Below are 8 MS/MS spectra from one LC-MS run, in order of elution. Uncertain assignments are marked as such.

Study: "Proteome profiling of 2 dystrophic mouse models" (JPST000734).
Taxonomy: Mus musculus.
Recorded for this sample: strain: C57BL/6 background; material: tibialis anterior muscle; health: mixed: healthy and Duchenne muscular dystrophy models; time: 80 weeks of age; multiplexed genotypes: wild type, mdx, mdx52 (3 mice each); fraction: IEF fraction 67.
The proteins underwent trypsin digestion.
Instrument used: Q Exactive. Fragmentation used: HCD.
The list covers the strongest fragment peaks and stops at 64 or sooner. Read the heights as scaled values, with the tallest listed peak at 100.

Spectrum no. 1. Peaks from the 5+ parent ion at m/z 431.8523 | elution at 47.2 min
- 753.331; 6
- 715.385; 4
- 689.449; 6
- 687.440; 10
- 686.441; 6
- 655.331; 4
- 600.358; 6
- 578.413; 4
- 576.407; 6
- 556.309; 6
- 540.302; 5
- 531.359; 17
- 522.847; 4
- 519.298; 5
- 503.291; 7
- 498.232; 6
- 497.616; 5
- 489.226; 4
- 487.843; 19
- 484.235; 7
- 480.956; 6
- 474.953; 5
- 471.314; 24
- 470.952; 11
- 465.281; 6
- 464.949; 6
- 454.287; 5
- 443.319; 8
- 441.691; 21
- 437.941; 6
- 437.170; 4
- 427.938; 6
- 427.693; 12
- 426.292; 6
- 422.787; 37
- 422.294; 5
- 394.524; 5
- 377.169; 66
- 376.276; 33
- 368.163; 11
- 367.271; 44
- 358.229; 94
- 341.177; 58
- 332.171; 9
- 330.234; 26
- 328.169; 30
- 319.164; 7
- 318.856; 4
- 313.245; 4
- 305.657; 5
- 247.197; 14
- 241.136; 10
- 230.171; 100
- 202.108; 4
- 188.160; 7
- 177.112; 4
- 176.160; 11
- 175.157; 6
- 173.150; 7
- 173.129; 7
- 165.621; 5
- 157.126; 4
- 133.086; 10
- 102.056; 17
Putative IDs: no peptide assigned

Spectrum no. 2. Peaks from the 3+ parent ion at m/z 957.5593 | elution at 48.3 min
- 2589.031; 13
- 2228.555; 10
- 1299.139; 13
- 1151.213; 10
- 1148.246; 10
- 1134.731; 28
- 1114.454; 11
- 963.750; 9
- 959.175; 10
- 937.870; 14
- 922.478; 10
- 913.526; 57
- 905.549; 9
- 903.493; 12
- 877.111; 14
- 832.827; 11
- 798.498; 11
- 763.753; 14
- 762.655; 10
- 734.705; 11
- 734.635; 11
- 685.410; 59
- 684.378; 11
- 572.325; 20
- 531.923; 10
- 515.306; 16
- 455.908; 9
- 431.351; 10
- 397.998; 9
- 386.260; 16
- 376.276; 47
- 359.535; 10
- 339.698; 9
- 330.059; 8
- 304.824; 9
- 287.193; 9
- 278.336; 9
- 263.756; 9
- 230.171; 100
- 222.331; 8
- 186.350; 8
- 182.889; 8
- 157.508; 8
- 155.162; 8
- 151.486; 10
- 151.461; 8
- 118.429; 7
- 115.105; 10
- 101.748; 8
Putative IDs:
1. (tmt)-GVEGLIDIENPN(deam)RVAQTTK(tmt)K(tmt), 0.65
2. (tmt)-GVEGLIDIEN(deam)PNRVAQTTK(tmt)K(tmt), 0.20
3. none of these, 0.15
Interpreted peaks, assuming the first:
- 2589.031; 13 (unassigned)
- 2228.555; 10 (unassigned)
- 1299.139; 13 (unassigned)
- 1151.213; 10 (unassigned)
- 1148.246; 10 (unassigned)
- 1134.731; 28 (y6)
- 1114.454; 11 (unassigned)
- 963.750; 9 (unassigned)
- 959.175; 10 (unassigned)
- 937.870; 14 (unassigned)
- 922.478; 10 (unassigned)
- 913.526; 57 (b7)
- 905.549; 9 (unassigned)
- 903.493; 12 (unassigned)
- 877.111; 14 (unassigned)
- 832.827; 11 (unassigned)
- 798.498; 11 (b6)
- 763.753; 14 (unassigned)
- 762.655; 10 (unassigned)
- 734.705; 11 (unassigned)
- 734.635; 11 (unassigned)
- 685.410; 59 (b5)
- 684.378; 11 (unassigned)
- 572.325; 20 (b4)
- 531.923; 10 (unassigned)
- 515.306; 16 (b3)
- 455.908; 9 (unassigned)
- 431.351; 10 (unassigned)
- 397.998; 9 (unassigned)
- 386.260; 16 (b2)
- 376.276; 47 (y1)
- 359.535; 10 (unassigned)
- 339.698; 9 (unassigned)
- 330.059; 8 (unassigned)
- 304.824; 9 (unassigned)
- 287.193; 9 (b1)
- 278.336; 9 (unassigned)
- 263.756; 9 (unassigned)
- 230.171; 100 (cleaved tag)
- 222.331; 8 (unassigned)
- 186.350; 8 (unassigned)
- 182.889; 8 (unassigned)
- 157.508; 8 (unassigned)
- 155.162; 8 (unassigned)
- 151.486; 10 (unassigned)
- 151.461; 8 (unassigned)
- 118.429; 7 (unassigned)
- 115.105; 10 (unassigned)
- 101.748; 8 (unassigned)

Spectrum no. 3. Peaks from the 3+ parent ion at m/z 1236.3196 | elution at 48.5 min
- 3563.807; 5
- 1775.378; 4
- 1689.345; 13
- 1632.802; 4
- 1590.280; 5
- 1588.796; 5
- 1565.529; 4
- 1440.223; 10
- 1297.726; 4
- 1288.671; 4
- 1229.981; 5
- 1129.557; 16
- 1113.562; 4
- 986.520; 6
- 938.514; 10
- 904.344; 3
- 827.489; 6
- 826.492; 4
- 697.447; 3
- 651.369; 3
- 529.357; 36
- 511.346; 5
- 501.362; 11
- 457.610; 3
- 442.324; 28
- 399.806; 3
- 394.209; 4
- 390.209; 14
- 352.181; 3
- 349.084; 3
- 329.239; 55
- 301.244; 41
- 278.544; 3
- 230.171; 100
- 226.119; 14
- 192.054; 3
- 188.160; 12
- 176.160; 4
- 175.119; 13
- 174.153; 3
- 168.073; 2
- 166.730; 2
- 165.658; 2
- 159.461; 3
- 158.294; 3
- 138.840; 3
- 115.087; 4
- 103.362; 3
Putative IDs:
1. (tmt)-VLSPAEC(cam)PQLRPPGAAVATTSLEGPQLSQESQR as its M+3 isotope, 0.55
2. (tmt)-VLSPAEC(cam)PQ(deam)LRPPGAAVATTSLEGPQLSQESQR as its M+2 isotope, 0.35
Either deamidation, or the instrument picked a heavier isotope.
Interpreted peaks, assuming the first:
- 3563.807; 5 (unassigned)
- 1775.378; 4 (unassigned)
- 1689.345; 13 (unassigned)
- 1632.802; 4 (unassigned)
- 1590.280; 5 (unassigned)
- 1588.796; 5 (unassigned)
- 1565.529; 4 (unassigned)
- 1440.223; 10 (unassigned)
- 1297.726; 4 (unassigned)
- 1288.671; 4 (unassigned)
- 1229.981; 5 (unassigned)
- 1129.557; 16 (y10)
- 1113.562; 4 (unassigned)
- 986.520; 6 (b7)
- 938.514; 10 (unassigned)
- 904.344; 3 (unassigned)
- 827.489; 6 (b6 iso1)
- 826.492; 4 (b6)
- 697.447; 3 (b5)
- 651.369; 3 (unassigned)
- 529.357; 36 (b3)
- 511.346; 5 (b3-18)
- 501.362; 11 (a3)
- 457.610; 3 (unassigned)
- 442.324; 28 (b2)
- 399.806; 3 (unassigned)
- 394.209; 4 (internal PPGAA)
- 390.209; 14 (y3)
- 352.181; 3 (unassigned)
- 349.084; 3 (unassigned)
- 329.239; 55 (b1)
- 301.244; 41 (a1)
- 278.544; 3 (unassigned)
- 230.171; 100 (cleaved tag)
- 226.119; 14 (internal PQ)
- 192.054; 3 (unassigned)
- 188.160; 12 (unassigned)
- 176.160; 4 (unassigned)
- 175.119; 13 (y1)
- 174.153; 3 (unassigned)
- 168.073; 2 (unassigned)
- 166.730; 2 (unassigned)
- 165.658; 2 (unassigned)
- 159.461; 3 (unassigned)
- 158.294; 3 (unassigned)
- 138.840; 3 (unassigned)
- 115.087; 4 (unassigned)
- 103.362; 3 (unassigned)

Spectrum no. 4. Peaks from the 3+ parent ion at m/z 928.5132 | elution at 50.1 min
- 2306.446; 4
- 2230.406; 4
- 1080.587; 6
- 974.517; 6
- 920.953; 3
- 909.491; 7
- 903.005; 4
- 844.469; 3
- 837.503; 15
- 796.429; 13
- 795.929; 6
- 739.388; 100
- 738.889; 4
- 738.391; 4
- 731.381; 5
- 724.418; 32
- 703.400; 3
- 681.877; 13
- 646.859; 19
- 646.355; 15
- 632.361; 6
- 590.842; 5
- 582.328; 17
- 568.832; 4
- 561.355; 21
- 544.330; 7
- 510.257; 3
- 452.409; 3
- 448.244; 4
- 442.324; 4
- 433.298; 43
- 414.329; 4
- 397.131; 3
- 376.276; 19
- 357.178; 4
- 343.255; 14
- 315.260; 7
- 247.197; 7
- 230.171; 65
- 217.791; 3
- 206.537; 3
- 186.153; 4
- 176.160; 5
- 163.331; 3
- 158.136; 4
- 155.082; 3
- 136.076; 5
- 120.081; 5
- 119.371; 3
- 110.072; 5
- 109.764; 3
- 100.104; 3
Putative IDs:
1. (tmt)-W(diox)K(tmt)QTEQADLINELYQGK(tmt), 0.90
Monoisotopic mass: 2782.5110 Da
Bonds covered: 13 of 16
Residues whose order the peaks leave open: K2-E5
Interpreted peaks:
- 2306.446; 4 (unassigned)
- 2230.406; 4 (unassigned)
- 1080.587; 6 (y7)
- 974.517; 6 (unassigned)
- 920.953; 3 (unassigned)
- 909.491; 7 (b11^2+)
- 903.005; 4 (unassigned)
- 844.469; 3 (unassigned)
- 837.503; 15 (y5)
- 796.429; 13 (unassigned)
- 795.929; 6 (b9^2+)
- 739.388; 100 (b8^2+)
- 738.889; 4 (unassigned)
- 738.391; 4 (unassigned)
- 731.381; 5 (unassigned)
- 724.418; 32 (y4)
- 703.400; 3 (unassigned)
- 681.877; 13 (b7^2+)
- 646.859; 19 (b6^2+ iso1)
- 646.355; 15 (b6^2+)
- 632.361; 6 (unassigned)
- 590.842; 5 (unassigned)
- 582.328; 17 (b5^2+)
- 568.832; 4 (unassigned)
- 561.355; 21 (y3)
- 544.330; 7 (y3-17)
- 510.257; 3 (unassigned)
- 452.409; 3 (unassigned)
- 448.244; 4 (b1)
- 442.324; 4 (unassigned)
- 433.298; 43 (y2)
- 414.329; 4 (unassigned)
- 397.131; 3 (unassigned)
- 376.276; 19 (y1)
- 357.178; 4 (internal INE)
- 343.255; 14 (unassigned)
- 315.260; 7 (unassigned)
- 247.197; 7 (unassigned)
- 230.171; 65 (cleaved tag)
- 217.791; 3 (unassigned)
- 206.537; 3 (unassigned)
- 186.153; 4 (unassigned)
- 176.160; 5 (unassigned)
- 163.331; 3 (unassigned)
- 158.136; 4 (unassigned)
- 155.082; 3 (unassigned)
- 136.076; 5 (Y immonium)
- 120.081; 5 (unassigned)
- 119.371; 3 (unassigned)
- 110.072; 5 (unassigned)
- 109.764; 3 (unassigned)
- 100.104; 3 (unassigned)

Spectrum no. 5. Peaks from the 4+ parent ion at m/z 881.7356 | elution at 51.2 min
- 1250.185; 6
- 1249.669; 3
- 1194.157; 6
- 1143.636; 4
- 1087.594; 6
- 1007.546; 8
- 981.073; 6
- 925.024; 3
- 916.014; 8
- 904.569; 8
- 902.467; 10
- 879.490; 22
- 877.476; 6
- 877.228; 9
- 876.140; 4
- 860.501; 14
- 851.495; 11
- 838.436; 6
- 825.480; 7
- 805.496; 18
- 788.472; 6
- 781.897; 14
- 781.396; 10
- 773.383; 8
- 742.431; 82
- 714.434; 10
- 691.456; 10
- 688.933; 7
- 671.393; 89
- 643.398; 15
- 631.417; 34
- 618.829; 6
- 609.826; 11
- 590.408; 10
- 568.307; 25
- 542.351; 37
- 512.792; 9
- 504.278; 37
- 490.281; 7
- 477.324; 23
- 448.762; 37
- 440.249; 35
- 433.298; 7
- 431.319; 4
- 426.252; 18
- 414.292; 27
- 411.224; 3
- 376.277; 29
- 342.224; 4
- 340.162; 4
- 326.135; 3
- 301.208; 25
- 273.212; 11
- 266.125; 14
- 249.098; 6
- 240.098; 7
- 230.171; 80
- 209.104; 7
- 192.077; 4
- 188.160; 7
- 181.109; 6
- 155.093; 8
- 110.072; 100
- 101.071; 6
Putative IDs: no confident match

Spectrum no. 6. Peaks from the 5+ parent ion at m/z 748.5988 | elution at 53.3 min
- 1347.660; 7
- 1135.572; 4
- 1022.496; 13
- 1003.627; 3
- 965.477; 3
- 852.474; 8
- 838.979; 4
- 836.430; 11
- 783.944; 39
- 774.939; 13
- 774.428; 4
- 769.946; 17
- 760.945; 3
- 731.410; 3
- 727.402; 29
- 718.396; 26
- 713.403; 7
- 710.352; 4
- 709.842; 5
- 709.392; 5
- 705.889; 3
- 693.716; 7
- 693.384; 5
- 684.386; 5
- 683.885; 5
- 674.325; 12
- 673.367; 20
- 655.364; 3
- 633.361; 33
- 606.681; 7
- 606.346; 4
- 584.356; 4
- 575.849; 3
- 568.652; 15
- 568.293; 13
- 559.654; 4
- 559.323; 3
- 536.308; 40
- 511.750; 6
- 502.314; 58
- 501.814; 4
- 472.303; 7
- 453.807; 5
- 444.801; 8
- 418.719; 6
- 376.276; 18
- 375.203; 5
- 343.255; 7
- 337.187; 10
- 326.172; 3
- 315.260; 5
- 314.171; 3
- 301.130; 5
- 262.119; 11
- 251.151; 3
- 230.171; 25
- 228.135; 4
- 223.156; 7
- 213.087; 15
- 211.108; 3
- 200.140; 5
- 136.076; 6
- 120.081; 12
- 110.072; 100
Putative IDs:
1. (tmt)-ITSK(tmt)N(deam)FDTSLHIFNLEAPDIGEYHC(cam)K(tmt) as its M+1 isotope, 0.90
Monoisotopic mass: 3736.9379 Da
Bonds covered: 20 of 25
Residues whose order the peaks leave open: T2-K4, L15-A17, P18-D19
Interpreted peaks:
- 1347.660; 7 (y9)
- 1135.572; 4 (y7)
- 1022.496; 13 (y6)
- 1003.627; 3 (b5)
- 965.477; 3 (y5)
- 852.474; 8 (b11^2+)
- 838.979; 4 (unassigned)
- 836.430; 11 (y4)
- 783.944; 39 (b10^2+)
- 774.939; 13 (b10-18^2+)
- 774.428; 4 (unassigned)
- 769.946; 17 (unassigned)
- 760.945; 3 (unassigned)
- 731.410; 3 (unassigned)
- 727.402; 29 (b9^2+)
- 718.396; 26 (b9-18^2+)
- 713.403; 7 (unassigned)
- 710.352; 4 (unassigned)
- 709.842; 5 (unassigned)
- 709.392; 5 (unassigned)
- 705.889; 3 (unassigned)
- 693.716; 7 (b14^3+ iso1)
- 693.384; 5 (b14^3+)
- 684.386; 5 (b8^2+ iso1)
- 683.885; 5 (b8^2+)
- 674.325; 12 (unassigned)
- 673.367; 20 (y3)
- 655.364; 3 (b13^3+)
- 633.361; 33 (b7^2+)
- 606.681; 7 (b12^3+ iso1)
- 606.346; 4 (b12^3+)
- 584.356; 4 (unassigned)
- 575.849; 3 (b6^2+)
- 568.652; 15 (b11^3+)
- 568.293; 13 (y7^2+)
- 559.654; 4 (unassigned)
- 559.323; 3 (unassigned)
- 536.308; 40 (y2)
- 511.750; 6 (y6^2+)
- 502.314; 58 (b5^2+)
- 501.814; 4 (unassigned)
- 472.303; 7 (unassigned)
- 453.807; 5 (unassigned)
- 444.801; 8 (b4^2+)
- 418.719; 6 (y4^2+)
- 376.276; 18 (y1)
- 375.203; 5 (internal IFN)
- 343.255; 7 (b1)
- 337.187; 10 (y3^2+)
- 326.172; 3 (internal PDI)
- 315.260; 5 (a1)
- 314.171; 3 (internal LEA)
- 301.130; 5 (internal YH)
- 262.119; 11 (internal FN)
- 251.151; 3 (internal LH)
- 230.171; 25 (cleaved tag)
- 228.135; 4 (internal NL)
- 223.156; 7 (internal LH-28)
- 213.087; 15 (internal PD)
- 211.108; 3 (unassigned)
- 200.140; 5 (internal NL-28)
- 136.076; 6 (Y immonium)
- 120.081; 12 (F immonium)
- 110.072; 100 (H immonium)

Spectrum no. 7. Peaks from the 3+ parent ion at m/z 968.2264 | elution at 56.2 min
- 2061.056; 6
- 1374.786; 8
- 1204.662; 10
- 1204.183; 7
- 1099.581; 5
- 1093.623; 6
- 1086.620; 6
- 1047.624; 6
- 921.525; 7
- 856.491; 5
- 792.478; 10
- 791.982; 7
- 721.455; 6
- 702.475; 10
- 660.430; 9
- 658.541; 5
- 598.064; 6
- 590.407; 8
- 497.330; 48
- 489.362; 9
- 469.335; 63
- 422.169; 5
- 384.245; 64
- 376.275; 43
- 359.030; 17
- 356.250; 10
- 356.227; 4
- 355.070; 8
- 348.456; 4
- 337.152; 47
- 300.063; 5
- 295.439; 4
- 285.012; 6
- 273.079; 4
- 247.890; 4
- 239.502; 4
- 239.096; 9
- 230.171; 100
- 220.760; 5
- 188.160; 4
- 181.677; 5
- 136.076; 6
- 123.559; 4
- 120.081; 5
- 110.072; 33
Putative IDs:
1. (tmt)-PGIPTGPIK(tmt)FDEVTAEAMTLK(tmt), 0.99
Monoisotopic mass: 2901.6494 Da
Bonds covered: 10 of 20
Residues whose order the peaks leave open: P1-G2, P4-K9, F10-V13, T14-A15
Interpreted peaks:
- 2061.056; 6 (unassigned)
- 1374.786; 8 (unassigned)
- 1204.662; 10 (unassigned)
- 1204.183; 7 (unassigned)
- 1099.581; 5 (unassigned)
- 1093.623; 6 (y8)
- 1086.620; 6 (unassigned)
- 1047.624; 6 (unassigned)
- 921.525; 7 (y6)
- 856.491; 5 (unassigned)
- 792.478; 10 (y5)
- 791.982; 7 (unassigned)
- 721.455; 6 (y4)
- 702.475; 10 (unassigned)
- 660.430; 9 (b9^2+)
- 658.541; 5 (unassigned)
- 598.064; 6 (unassigned)
- 590.407; 8 (y3)
- 497.330; 48 (b3)
- 489.362; 9 (y2)
- 469.335; 63 (a3)
- 422.169; 5 (unassigned)
- 384.245; 64 (b2)
- 376.275; 43 (y1)
- 359.030; 17 (unassigned)
- 356.250; 10 (a2)
- 356.227; 4 (unassigned)
- 355.070; 8 (unassigned)
- 348.456; 4 (unassigned)
- 337.152; 47 (unassigned)
- 300.063; 5 (unassigned)
- 295.439; 4 (unassigned)
- 285.012; 6 (unassigned)
- 273.079; 4 (unassigned)
- 247.890; 4 (unassigned)
- 239.502; 4 (unassigned)
- 239.096; 9 (unassigned)
- 230.171; 100 (cleaved tag)
- 220.760; 5 (unassigned)
- 188.160; 4 (unassigned)
- 181.677; 5 (unassigned)
- 136.076; 6 (unassigned)
- 123.559; 4 (unassigned)
- 120.081; 5 (F immonium)
- 110.072; 33 (unassigned)

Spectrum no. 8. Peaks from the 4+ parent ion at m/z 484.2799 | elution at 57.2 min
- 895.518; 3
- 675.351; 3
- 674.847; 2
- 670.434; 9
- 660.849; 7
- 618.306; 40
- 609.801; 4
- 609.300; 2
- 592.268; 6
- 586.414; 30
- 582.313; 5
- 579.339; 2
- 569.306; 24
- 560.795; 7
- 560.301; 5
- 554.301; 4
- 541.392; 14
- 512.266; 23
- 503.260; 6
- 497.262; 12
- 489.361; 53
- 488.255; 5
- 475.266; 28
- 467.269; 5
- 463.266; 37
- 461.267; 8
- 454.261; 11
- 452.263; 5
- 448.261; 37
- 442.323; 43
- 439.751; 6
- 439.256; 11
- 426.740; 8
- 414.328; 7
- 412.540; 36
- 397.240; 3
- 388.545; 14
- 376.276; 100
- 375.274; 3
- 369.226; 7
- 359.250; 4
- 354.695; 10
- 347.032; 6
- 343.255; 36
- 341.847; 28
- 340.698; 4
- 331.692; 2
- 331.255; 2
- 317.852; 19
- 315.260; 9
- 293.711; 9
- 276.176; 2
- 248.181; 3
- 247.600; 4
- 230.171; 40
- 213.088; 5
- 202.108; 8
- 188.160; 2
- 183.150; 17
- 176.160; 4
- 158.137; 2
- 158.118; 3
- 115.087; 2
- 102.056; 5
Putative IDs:
1. (tmt)-LVVEISDPDLPLK(tmt) with a calcium ion in place of two protons (+37.947 Da) (unlocalised), 0.90
Interpreted peaks:
- 895.518; 3 (unassigned)
- 675.351; 3 (unassigned)
- 674.847; 2 (unassigned)
- 670.434; 9 (b4)
- 660.849; 7 (unassigned)
- 618.306; 40 (unassigned)
- 609.801; 4 (unassigned)
- 609.300; 2 (unassigned)
- 592.268; 6 (unassigned)
- 586.414; 30 (y3)
- 582.313; 5 (unassigned)
- 579.339; 2 (unassigned)
- 569.306; 24 (unassigned)
- 560.795; 7 (unassigned)
- 560.301; 5 (unassigned)
- 554.301; 4 (unassigned)
- 541.392; 14 (b3)
- 512.266; 23 (unassigned)
- 503.260; 6 (unassigned)
- 497.262; 12 (unassigned)
- 489.361; 53 (y2)
- 488.255; 5 (unassigned)
- 475.266; 28 (y6^2+)
- 467.269; 5 (unassigned)
- 463.266; 37 (unassigned)
- 461.267; 8 (unassigned)
- 454.261; 11 (unassigned)
- 452.263; 5 (unassigned)
- 448.261; 37 (unassigned)
- 442.323; 43 (b2)
- 439.751; 6 (unassigned)
- 439.256; 11 (unassigned)
- 426.740; 8 (y5^2+)
- 414.328; 7 (a2)
- 412.540; 36 (unassigned)
- 397.240; 3 (unassigned)
- 388.545; 14 (unassigned)
- 376.276; 100 (y1)
- 375.274; 3 (unassigned)
- 369.226; 7 (unassigned)
- 359.250; 4 (y1-17)
- 354.695; 10 (unassigned)
- 347.032; 6 (unassigned)
- 343.255; 36 (b1)
- 341.847; 28 (unassigned)
- 340.698; 4 (unassigned)
- 331.692; 2 (unassigned)
- 331.255; 2 (unassigned)
- 317.852; 19 (unassigned)
- 315.260; 9 (a1)
- 293.711; 9 (y3^2+)
- 276.176; 2 (unassigned)
- 248.181; 3 (unassigned)
- 247.600; 4 (unassigned)
- 230.171; 40 (cleaved tag)
- 213.088; 5 (internal DP)
- 202.108; 8 (unassigned)
- 188.160; 2 (unassigned)
- 183.150; 17 (unassigned)
- 176.160; 4 (unassigned)
- 158.137; 2 (unassigned)
- 158.118; 3 (unassigned)
- 115.087; 2 (unassigned)
- 102.056; 5 (E immonium)